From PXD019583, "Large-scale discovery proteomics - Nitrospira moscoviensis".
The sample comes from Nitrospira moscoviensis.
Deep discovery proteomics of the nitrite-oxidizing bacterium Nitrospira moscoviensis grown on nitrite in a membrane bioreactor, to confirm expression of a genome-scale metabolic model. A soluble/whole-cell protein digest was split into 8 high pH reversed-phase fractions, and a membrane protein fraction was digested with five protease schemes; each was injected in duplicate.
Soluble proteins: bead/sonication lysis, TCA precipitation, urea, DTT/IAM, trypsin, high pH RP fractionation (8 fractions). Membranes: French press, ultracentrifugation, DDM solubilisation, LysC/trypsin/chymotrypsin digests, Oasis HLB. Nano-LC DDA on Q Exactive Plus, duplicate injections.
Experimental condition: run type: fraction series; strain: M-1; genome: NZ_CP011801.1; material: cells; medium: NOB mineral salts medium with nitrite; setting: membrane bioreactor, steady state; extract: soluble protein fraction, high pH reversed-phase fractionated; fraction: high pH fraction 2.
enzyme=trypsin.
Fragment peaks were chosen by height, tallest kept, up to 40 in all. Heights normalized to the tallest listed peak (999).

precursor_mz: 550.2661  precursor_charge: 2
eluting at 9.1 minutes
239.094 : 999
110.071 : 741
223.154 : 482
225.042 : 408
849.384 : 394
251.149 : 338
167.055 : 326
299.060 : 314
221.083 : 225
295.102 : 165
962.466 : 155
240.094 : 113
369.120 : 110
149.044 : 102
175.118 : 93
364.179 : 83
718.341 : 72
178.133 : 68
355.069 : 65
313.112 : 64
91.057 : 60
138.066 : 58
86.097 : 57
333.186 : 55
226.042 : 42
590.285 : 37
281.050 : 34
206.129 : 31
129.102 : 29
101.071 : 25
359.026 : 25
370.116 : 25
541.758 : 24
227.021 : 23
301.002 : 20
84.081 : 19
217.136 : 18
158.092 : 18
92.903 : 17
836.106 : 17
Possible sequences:
  HLMQQESAR 99%
Modifications: none
Calculated mass: 1098.5240 Da
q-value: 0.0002
Protein: Phytoene synthase (crtB, A0A0K2GA75)
Organism: Nitrospira moscoviensis
Observed mass: 1098.518 Da
Fragment annotation: Imm-L/I = 86.097; Imm-Q = 101.071; Imm-H = 110.071; y1-NH3 = 158.092; y1 = 175.118; a2 = 223.154; b2 = 251.149; y3 = 333.186; b3-H2O = 364.179; parent-NH3^2+ = 541.758; y5 = 590.285; y6 = 718.341; y7 = 849.384; y8 = 962.466